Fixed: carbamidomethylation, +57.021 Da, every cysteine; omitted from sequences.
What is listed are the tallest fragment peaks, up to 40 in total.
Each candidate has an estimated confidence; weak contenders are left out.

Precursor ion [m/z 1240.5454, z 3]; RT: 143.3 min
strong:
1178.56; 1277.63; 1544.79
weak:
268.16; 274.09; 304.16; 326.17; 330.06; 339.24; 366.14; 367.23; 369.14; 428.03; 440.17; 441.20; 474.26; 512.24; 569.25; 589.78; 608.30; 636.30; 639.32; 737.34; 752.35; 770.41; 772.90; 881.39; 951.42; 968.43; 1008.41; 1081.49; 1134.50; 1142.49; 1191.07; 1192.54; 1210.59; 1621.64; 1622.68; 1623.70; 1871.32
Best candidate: QEQAPVEDAGPAGANEDDS[Phospho]DVPAVVPLSEYDAVER [60%] / another sequence or form [40%]
Fragment annotation:
mz,ion
304.16,y(2)
474.26,y(4)
752.35,y(6)
881.39,y(7)
1178.56,y(10)
589.78,y(10)++
1277.63,y(11)
639.32,y(11)++
1544.79,y(14)
772.90,y(14)++
968.43,b(9)
1623.70,y(31)-NH3++
369.14,b(3)-NH3
440.17,b(4)-NH3
636.30,b(6)-NH3
1008.41,b(10)-NH3
268.16,int APV
326.17,int PVE
367.23,int VPAV
441.20,int PVED
512.24,int PVEDA
569.25,int PVEDAG

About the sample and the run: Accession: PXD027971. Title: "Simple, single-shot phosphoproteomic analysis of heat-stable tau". Organisms in this study: Macaca mulatta and Rattus norvegicus. Protease for the digest: trypsin. Acquisition instrument: Q Exactive.